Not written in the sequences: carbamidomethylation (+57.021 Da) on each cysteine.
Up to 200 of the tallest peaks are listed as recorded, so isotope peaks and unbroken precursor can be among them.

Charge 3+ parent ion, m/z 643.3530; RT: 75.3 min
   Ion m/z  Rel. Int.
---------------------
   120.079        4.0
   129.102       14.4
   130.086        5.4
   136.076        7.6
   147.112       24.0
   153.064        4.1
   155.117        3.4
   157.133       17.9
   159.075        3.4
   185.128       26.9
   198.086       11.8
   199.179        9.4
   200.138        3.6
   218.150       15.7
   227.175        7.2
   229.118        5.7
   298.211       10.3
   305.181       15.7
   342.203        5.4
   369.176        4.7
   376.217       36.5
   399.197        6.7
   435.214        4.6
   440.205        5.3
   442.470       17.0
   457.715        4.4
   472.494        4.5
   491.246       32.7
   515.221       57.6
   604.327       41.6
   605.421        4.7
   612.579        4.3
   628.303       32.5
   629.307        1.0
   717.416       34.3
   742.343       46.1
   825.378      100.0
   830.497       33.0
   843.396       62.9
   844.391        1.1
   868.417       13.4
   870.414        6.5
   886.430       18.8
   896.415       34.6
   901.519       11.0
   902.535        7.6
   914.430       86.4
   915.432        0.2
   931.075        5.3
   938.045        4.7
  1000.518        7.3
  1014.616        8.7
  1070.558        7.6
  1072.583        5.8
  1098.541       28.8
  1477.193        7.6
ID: RNEDLNTALALILDASAK (confident)
PTMs: none; Elemental formula: C82H142N24O29; Theoretical neutral mass: 1927.0375 Da; Intensity explained: 86%; Bond coverage: 14 of 17; Residues whose order the peaks leave open: R1-D4
Assignments: 825.378 b(7)-18, 914.430 b(8), 843.396 b(7), 515.221 b(4), 742.343 b(6), 604.327 y(6), 376.217 y(4), 896.415 b(8)-18, 717.416 y(7), 830.497 y(8), 491.246 y(5), 628.303 b(5), 1098.541 b(10), 185.128 AL internal, 147.112 y(1), 886.430 a(8), 157.133 AL-28 internal, 218.150 y(2), 305.181 y(3), 129.102 y(1)-18, 901.519 y(9), 298.211 LAL internal, 199.179 LI-28 internal, 1014.616 y(10), 1070.558 a(10), 227.175 LI internal, 229.118 DL internal, 342.203 ILD internal, 130.086 y(1)-17, 457.715 b(8)^2, 200.138 y(2)-18, 159.075 AS internal, 629.307 b(5) 13C, 915.432 b(8) 13C

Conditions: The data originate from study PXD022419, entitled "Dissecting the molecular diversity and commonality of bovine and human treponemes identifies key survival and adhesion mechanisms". Conditions of this sample: material: cell pellet. Digestion of the proteins employed trypsin. The instrument was Q Exactive.